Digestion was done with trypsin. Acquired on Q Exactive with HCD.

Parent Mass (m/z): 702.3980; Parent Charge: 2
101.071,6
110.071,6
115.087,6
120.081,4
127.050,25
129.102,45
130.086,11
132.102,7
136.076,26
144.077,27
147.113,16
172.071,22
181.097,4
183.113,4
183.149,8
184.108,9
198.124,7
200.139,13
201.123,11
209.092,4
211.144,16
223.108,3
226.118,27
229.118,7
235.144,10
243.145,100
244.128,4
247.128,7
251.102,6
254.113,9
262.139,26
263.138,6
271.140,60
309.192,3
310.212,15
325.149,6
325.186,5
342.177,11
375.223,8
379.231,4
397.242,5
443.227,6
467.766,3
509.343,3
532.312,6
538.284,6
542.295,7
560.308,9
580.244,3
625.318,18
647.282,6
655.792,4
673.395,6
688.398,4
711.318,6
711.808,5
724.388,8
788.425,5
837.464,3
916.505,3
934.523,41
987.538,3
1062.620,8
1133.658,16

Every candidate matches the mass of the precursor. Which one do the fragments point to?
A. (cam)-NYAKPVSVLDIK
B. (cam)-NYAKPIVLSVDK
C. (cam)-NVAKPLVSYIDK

Candidate C.

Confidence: strong
Fragment assignments: y1 at 147.113; y2 at 262.139; y3 at 375.223; y4 at 538.284; y5 at 625.318; y6 at 724.388; y7 at 837.464; y8 at 934.523; y8^2+ at 467.766; y9 at 1062.620; y10 at 1133.658; b1 at 172.071; b2 at 271.140; b3 at 342.177; y1-18 at 129.102; y1-17 at 130.086; y2-18 at 244.128; y8-18 at 916.505; b2-17 at 254.113; b3-17 at 325.149; a1 at 144.077; a2 at 243.145; int(PL-28) at 183.149; int(AK) at 200.139; int(ID-28) at 201.123; int(PL) at 211.144; int(SY-28) at 223.108; int(ID) at 229.118; int(SY) at 251.102; int(PLV) at 310.212; int(PLVS) at 397.242; int(PLVSY) at 560.308; int(PLVSYI) at 673.395; immonium Y at 136.076